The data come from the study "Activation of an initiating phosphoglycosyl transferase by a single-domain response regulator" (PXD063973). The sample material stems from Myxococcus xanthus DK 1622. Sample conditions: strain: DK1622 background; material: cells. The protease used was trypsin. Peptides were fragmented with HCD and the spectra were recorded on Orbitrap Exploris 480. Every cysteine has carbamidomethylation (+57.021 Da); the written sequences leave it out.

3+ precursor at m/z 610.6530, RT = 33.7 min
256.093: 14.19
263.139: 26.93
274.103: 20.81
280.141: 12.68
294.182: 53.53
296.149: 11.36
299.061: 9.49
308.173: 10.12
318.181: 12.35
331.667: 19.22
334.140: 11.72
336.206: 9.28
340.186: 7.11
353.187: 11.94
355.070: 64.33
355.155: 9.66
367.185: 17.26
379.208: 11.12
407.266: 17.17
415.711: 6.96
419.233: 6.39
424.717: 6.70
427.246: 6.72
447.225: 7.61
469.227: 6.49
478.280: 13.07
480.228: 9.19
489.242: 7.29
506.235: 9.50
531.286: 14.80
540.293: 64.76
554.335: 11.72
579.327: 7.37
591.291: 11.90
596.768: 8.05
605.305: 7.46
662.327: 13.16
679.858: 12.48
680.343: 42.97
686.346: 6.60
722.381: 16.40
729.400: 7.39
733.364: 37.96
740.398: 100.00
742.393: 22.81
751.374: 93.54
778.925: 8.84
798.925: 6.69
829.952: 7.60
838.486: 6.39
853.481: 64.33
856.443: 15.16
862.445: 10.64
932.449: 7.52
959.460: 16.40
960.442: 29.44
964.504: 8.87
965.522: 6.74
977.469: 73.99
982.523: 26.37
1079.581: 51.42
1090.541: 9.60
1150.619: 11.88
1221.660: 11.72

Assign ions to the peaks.
- y2, 294.182
- y3, 407.266
- y4, 554.335
- y6, 740.398
- y7, 853.481
- y7²⁺, 427.246
- y8, 982.523
- y9, 1079.581
- y9²⁺, 540.293
- y10, 1150.619
- y11, 1221.660
- y12²⁺, 679.858
- y13²⁺, 729.400
- y14²⁺, 778.925
- b3, 274.103
- b7, 680.343
- b8, 751.374
- b9²⁺, 424.717
- b10, 977.469
- b10²⁺, 489.242
- b11, 1090.541
- y6-H2O, 722.381
- y8-H2O, 964.504
- y9-H2O²⁺, 531.286
- b3-H2O, 256.093
- b6-H2O, 591.291
- b6-H2O²⁺, 296.149
- b7-H2O, 662.327
- b7-H2O²⁺, 331.667
- b8-H2O, 733.364
- b8-H2O²⁺, 367.185
- b9-H2O²⁺, 415.711
- b10-H2O, 959.460
- b10-H2O²⁺, 480.228
- internal HAA, 280.141
- internal VHA, 308.173
- internal GFL, 318.181
- internal EGF, 334.140
- internal PEI, 340.186
- internal VHAA, 379.208
- internal IEGF, 447.225
- internal PEIE, 469.227

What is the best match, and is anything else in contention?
{"DGTVVHAAPEIEGFLFK": 0.99}

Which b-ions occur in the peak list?
b3, b7, b8, b9, b10 and b11.

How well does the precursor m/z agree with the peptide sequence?
Using the theoretical m/z of 610.6526, one obtains an error of +0.7 ppm.

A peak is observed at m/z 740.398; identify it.
The identity of the m/z 740.398 peak is y6: the last 6 residues (EGFLFK), charge 1+.

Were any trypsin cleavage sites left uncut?
No, none.